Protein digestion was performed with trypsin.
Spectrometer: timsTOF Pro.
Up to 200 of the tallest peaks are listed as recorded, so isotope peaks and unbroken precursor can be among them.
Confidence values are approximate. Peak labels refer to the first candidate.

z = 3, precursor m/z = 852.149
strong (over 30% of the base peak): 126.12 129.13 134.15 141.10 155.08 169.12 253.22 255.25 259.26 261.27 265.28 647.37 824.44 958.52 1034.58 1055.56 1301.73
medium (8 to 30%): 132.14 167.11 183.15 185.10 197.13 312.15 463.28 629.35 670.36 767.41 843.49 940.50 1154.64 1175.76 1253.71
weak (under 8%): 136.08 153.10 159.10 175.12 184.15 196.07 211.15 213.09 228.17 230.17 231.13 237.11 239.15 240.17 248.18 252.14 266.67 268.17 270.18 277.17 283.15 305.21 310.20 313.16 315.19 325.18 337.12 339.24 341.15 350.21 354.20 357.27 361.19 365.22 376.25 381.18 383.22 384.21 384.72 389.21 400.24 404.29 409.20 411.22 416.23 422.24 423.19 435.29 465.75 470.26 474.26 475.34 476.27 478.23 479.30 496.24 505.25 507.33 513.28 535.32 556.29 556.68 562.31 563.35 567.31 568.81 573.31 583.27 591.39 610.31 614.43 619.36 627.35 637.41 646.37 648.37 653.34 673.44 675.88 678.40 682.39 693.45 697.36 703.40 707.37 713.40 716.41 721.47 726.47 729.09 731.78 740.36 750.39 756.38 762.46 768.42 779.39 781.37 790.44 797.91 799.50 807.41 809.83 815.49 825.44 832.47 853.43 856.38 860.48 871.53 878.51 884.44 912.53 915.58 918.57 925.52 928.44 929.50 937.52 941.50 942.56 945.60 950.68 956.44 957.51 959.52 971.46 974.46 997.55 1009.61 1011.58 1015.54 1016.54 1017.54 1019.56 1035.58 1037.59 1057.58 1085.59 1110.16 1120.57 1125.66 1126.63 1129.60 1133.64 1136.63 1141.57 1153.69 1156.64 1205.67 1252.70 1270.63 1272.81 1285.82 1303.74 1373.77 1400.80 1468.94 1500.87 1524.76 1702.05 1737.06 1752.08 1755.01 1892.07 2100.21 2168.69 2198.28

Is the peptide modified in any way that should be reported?
Yes; a TMTpro tag on the N-terminus.

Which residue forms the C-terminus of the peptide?
Arginine [R].

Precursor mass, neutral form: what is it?
(m/z − 1.00728) × 3 = 2553.425 Da.

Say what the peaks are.
1034.58	y10
958.52	b7
647.37	b4
1301.73	y13
1055.56	b8
134.15	reporter
824.44	y8
126.12	reporter
129.13	reporter
132.14	reporter
843.49	b6
767.41	y7
940.50	b7-H2O
1154.64	b9
197.13	PV internal
670.36	y6
629.35	b4-H2O
1253.71	b10
312.15	PVD internal
463.28	b2
937.52	y9
1133.64	y11
175.12	y1
556.29	y5-NH3
389.21	PPPP internal
268.17	VPA internal
476.27	y4
1035.58	y10 iso1
573.31	y5
384.21	y7 2+
815.49	a6
750.39	y7-NH3
496.24	PSPVD internal
376.25	b1
211.15	PI internal
563.35	PVVPAV internal
648.37	b4 iso1
535.32	PAVPIG internal
1400.80	y14
768.42	y7 iso1
313.16	PVD internal iso1
959.52	b7 iso1
807.41	y8-NH3
825.44	y8 iso1
941.50	b7-H2O iso1
435.29	a2
653.34	y6-NH3
1037.59	y21-H2O 2+
411.22	VDPV internal
790.44	y16-NH3 2+
384.72	y7 2+ iso1
1136.63	b9-H2O

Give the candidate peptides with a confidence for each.
[TMTpro]-ASPSPVDPVVPAVPIGPPPPGFR
Est. probability: 0.99

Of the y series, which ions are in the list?
y1, y4, y5, y6, y7, y8, y9, y10, y11, y13 and y14.

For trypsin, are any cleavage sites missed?
No missed cleavages.

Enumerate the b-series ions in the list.
b1, b2, b4, b6, b7, b8, b9 and b10.

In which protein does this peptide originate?
Pyruvate carboxylase (Pc, A0A8C2LM04), residues 521 to 543.